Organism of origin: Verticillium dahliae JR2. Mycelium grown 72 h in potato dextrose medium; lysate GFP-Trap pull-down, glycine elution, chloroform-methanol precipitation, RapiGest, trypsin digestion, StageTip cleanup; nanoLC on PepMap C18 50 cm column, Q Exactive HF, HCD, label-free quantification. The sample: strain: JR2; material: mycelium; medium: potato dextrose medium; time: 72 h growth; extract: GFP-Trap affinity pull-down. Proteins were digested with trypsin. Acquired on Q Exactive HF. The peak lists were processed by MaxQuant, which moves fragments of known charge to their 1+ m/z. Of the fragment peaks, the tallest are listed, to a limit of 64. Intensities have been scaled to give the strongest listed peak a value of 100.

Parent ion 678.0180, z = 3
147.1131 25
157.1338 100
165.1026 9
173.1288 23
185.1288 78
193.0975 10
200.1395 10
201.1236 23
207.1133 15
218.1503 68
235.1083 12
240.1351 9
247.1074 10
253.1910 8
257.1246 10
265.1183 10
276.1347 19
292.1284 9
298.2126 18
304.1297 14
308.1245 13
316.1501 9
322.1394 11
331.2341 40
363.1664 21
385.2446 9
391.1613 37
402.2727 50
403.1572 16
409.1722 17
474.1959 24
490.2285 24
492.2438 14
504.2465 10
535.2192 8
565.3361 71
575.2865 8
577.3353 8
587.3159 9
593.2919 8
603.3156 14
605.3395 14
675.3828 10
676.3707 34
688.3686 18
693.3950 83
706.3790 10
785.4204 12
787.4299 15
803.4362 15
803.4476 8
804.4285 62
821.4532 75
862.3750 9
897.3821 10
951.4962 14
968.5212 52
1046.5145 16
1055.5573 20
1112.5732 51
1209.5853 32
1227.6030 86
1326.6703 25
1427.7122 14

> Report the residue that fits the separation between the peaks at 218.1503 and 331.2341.
The spacing of 113.0838 matches leucine or isoleucine (L/I), whose residue mass is 113.0841.

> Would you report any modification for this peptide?
None to report.

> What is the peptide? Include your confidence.
1. ALLSGYTVDGSFQQYAIAK [99%]

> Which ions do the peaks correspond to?
147.11 y1, 218.15 y2, 331.23 y3, 402.27 y4, 565.34 y5, 693.40 y6, 821.45 y7, 968.52 y8, 1055.56 y9, 1112.57 y10, 1227.60 y11, 1326.67 y12, 1427.71 y13, 185.13 b2, 298.21 b3, 385.24 b4, 706.38 b7, 200.14 y2-H2O, 201.12 y2-NH3, 676.37 y6-NH3, 804.43 y7-NH3, 951.50 y8-NH3, 1209.59 y11-H2O, 587.32 b6-H2O, 688.37 b7-H2O, 787.43 b8-H2O, 1046.51 b11-H2O, 157.13 a2, 207.11 SF-CO internal, 235.11 SF internal, 247.11 YT-H2O internal, 257.12 QQ internal, 265.12 YT internal, 276.13 FQ internal, 292.13 QY internal, 304.13 GYT-H2O internal, 308.12 SGY internal, 316.15 TVD internal, 322.14 GYT internal, 363.17 SFQ internal, 409.17 SGYT internal

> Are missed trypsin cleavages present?
Missed cleavages: none.